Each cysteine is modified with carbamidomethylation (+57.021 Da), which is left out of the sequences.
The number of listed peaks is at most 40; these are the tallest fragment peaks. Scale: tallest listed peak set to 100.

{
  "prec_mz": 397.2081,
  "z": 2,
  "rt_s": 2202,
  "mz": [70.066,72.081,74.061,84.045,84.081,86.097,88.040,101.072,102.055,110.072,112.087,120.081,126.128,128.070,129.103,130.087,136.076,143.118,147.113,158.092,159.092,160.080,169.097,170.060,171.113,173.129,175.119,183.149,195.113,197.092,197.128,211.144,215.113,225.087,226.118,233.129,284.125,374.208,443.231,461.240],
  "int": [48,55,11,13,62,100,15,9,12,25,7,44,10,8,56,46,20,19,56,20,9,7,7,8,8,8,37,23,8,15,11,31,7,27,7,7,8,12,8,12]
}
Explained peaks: y1 +K (147.113), b4 (461.240), y1-H2O (129.103), y1-NH3 (130.087), b4-H2O (443.231), a2 (173.129), int. LPY (374.208), imm(P) (70.066), imm(K-NH3) (84.081), imm(L/I) (86.097), imm(D) (88.040), imm(Y) (136.076)
Proposed peptide: SLPYADK (40%); or VTPYGEK (10%)
Another sequence also explains some of the peaks.
Observed mass: 792.402 Da

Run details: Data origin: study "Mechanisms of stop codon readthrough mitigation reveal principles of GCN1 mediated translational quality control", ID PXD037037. Species in the dataset: Caenorhabditis elegans and Homo sapiens. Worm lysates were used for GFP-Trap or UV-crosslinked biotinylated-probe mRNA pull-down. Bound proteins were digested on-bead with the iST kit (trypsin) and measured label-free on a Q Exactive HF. Enzymatic digestion was performed using trypsin. The peptide ions were fragmented by HCD; the mass spectrometer was Q Exactive HF.